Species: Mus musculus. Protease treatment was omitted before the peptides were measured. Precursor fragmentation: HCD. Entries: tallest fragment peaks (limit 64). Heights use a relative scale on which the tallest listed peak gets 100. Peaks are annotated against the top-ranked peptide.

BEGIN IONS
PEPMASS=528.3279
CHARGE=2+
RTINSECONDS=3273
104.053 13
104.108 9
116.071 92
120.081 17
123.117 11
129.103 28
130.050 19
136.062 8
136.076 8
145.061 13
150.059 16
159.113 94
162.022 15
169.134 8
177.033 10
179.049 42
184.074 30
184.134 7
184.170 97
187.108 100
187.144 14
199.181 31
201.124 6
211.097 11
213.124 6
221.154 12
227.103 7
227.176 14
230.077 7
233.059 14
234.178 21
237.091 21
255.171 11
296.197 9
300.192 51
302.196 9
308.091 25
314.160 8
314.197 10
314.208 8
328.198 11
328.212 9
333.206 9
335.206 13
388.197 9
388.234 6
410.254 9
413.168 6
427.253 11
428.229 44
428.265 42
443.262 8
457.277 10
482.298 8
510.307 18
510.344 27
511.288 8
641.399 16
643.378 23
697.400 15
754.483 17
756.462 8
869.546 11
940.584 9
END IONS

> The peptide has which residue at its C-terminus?
P, that is, proline.

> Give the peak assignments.
y1 +P	116.07
y4 +KQA	443.26
y6 +SL	643.38
y7 +I	756.46
b2 +SV	187.11
b3 +L	300.19
b8	869.55
b9 +A	940.58
b5-H2O	482.30
a2	159.11
internal-LIS-H2O	296.20
internal-LIS	314.21
internal-KQA	328.20
internal-SLKQ	457.28

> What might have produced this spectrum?
SVLISLKQAP (99%)

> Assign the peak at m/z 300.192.
You are looking at b3 at m/z 300.192, which corresponds to the first 3 residues (SVL), charge 1+.

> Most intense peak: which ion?
The m/z 187.108 peak is b2, meaning the first 2 residues (SV), charge 1+.